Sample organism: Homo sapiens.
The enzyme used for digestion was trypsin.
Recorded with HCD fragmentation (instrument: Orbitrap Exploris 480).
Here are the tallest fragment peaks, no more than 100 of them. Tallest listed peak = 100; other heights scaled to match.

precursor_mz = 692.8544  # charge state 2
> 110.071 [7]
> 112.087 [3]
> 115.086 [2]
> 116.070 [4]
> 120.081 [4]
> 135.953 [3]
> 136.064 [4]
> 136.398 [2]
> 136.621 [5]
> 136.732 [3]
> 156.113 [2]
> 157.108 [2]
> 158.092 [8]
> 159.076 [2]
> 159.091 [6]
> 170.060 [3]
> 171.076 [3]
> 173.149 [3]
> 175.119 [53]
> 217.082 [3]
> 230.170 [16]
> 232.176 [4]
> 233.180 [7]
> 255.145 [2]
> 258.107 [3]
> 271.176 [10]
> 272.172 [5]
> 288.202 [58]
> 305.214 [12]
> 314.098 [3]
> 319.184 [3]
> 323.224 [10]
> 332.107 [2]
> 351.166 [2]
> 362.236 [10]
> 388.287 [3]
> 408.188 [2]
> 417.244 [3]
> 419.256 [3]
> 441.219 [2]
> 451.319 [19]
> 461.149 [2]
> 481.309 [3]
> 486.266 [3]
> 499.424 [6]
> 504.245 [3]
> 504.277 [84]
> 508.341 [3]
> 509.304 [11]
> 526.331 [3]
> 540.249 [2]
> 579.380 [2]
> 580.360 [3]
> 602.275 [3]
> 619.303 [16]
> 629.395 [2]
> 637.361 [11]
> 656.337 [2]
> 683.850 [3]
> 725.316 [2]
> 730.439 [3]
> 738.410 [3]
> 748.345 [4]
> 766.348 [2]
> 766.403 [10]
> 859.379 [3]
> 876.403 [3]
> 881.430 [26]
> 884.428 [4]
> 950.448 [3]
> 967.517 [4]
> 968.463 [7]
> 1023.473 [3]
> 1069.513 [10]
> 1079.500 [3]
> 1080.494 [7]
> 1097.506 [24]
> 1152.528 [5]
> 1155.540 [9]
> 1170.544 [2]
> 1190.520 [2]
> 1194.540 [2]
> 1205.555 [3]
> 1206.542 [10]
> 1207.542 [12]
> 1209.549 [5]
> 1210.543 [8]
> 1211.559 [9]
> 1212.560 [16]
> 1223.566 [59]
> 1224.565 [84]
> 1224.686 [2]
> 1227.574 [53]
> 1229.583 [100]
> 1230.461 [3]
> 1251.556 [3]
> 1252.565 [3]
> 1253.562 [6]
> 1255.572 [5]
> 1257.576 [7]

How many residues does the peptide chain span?
Number of residues: 9.

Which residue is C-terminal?
R, that is, arginine.

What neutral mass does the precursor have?
(m/z − 1.00728) × 2 = 1383.694 Da.

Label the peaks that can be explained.
175.12 is y1, 288.20 is y2, 417.24 is y3, 504.28 is y4, 619.30 is y5, 748.35 is y6, 876.40 is y7, 1023.47 is y8, 362.24 is b1, 509.30 is b2, 637.36 is b3, 766.40 is b4, 881.43 is b5, 968.46 is b6, 1097.51 is b7, 157.11 is y1-H2O, 158.09 is y1-NH3, 271.18 is y2-NH3, 486.27 is y4-H2O, 602.28 is y5-NH3, 859.38 is y7-NH3, 950.45 is b6-H2O, 1079.50 is b7-H2O, 481.31 is a2, 738.41 is a4, 1069.51 is a7, 683.85 is precursor-H2O 2+, 314.10 is int. EDS-H2O, 332.11 is int. EDS, 461.15 is int. EDSE, 112.09 is imm R-NH3, 120.08 is imm F, 305.21 is tag ion

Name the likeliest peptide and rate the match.
(+304.21)-GFQEDSEIR
ID confidence: 99%
Other possibilities: none

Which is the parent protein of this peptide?
Endoplasmic reticulum transmembrane helix translocase (ATP13A1, Q9HD20), residues 208 to 216.

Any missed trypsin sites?
Zero missed sites.

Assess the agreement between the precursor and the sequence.
Computed m/z 692.8550, giving -0.9 ppm error.